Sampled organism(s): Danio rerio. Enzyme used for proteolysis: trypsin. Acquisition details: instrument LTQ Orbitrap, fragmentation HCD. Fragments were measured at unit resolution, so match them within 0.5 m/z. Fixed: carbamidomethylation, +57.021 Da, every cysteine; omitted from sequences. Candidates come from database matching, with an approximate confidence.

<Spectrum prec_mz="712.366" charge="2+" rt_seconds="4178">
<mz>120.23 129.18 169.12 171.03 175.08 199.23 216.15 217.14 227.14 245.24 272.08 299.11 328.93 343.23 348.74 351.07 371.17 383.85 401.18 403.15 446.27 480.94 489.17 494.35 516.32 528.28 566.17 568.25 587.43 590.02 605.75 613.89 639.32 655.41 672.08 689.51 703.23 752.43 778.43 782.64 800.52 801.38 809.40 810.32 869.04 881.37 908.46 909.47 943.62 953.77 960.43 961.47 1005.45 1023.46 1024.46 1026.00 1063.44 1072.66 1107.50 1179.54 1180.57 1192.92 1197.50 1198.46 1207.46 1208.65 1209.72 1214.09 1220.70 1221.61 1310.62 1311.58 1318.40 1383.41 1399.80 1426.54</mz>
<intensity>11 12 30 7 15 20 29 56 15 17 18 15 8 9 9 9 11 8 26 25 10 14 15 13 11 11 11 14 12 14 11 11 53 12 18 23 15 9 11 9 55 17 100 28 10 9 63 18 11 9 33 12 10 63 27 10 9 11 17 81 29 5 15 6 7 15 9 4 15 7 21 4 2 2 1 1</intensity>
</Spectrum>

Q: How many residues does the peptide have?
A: 12 residues long.

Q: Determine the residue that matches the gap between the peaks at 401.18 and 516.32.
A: The gap is 115.14, which matches aspartate (D), residue mass 115.03.

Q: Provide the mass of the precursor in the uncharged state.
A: 1422.717 Da; that is (m/z − 1.00728) times 2.

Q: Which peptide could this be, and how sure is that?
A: IMK(fo)DVGLAYTER
P(correct): 90%

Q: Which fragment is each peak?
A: 175.08 y1+ | 217.14 a2+ | 227.14 b2-H2O+ | 245.24 b2+ | 401.18 b3+ | 516.32 b4+ | 568.25 y4+ | 639.32 y5+ | 703.23 parent-H2O++ | 752.43 y6+ | 809.40 y7+ | 810.32 y7+ isotope | 908.46 y8+ | 909.47 y8+ isotope | 1005.45 y9-H2O+ | 1023.46 y9+ | 1024.46 y9+ isotope | 1179.54 y10+ | 1180.57 y10+ isotope | 1310.62 y11+ | 1311.58 y11+ isotope

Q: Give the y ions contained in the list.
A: y1, y4, y5, y6, y7, y8, y9, y10 and y11.

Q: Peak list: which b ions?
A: b2, b3 and b4.